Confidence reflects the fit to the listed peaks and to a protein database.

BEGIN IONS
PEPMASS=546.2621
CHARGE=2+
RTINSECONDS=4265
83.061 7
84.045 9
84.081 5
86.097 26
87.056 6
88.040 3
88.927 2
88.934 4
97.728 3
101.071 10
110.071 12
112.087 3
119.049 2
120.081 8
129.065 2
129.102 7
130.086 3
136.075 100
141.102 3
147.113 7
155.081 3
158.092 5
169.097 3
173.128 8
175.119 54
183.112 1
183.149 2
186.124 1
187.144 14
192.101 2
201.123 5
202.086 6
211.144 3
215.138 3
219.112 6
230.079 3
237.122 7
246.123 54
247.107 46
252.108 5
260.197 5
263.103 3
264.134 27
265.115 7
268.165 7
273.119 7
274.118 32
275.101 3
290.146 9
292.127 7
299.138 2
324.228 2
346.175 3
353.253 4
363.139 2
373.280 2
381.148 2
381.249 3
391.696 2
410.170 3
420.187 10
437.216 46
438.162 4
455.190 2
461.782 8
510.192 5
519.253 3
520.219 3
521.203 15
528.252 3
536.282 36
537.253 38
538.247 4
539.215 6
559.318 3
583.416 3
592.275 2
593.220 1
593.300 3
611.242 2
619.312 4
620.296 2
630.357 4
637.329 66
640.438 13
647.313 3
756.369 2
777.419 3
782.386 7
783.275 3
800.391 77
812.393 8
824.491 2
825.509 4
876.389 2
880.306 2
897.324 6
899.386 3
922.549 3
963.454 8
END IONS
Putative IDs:
- QYYTVFDR	very high, 99%
Calculated monoisotopic mass: 1090.5084 Da | Intensity explained: 60% | Bonds covered: 7 of 7 | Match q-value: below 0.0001 | Order not fixed by the main ion series: none
Identified fragments: imm Q-NH3 84.045, imm D 88.040, a1+ 101.071, imm R-NH3 112.087, imm F 120.081, imm Y 136.075, y1-NH3+ 158.092, TV-CO internal 173.128, y1+ 175.119, TV-H2O internal 183.112, TV internal 201.123, FD internal 263.103, a2+ 264.134, y2-NH3+ 273.119, b2-H2O+ 274.118, b2-NH3+ 275.101, y2+ 290.146, b2+ 292.127, y6-H2O++ 391.696, y3-NH3+ 420.187, y3+ 437.216, b3-NH3+ 438.162, b3+ 455.190, y4-NH3+ 519.253, y4+ 536.282, prec-H2O++ 537.253, b4-NH3+ 539.215, y5-H2O+ 619.312, y5-NH3+ 620.296, y5+ 637.329, y6-H2O+ 782.386, y6+ 800.391, b7-H2O+ 899.386, y7+ 963.454
Apparently also in the isolation window: HNEETGDNVGPLIIK (3+, m/z 545.95): y1+ 147.113, b2+ 252.108, y2+ 260.197, y3+ 373.280, b3+ 381.148, b4+ 510.192, y5+ 583.416, b5+ 611.242, y6+ 640.438

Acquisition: Species sampled: Mus musculus. Experimental condition: material: whole brain; genotype: wild type (Grb2 fl/fl control). Protease used: trypsin. Data were collected with HCD fragmentation on Q Exactive Plus.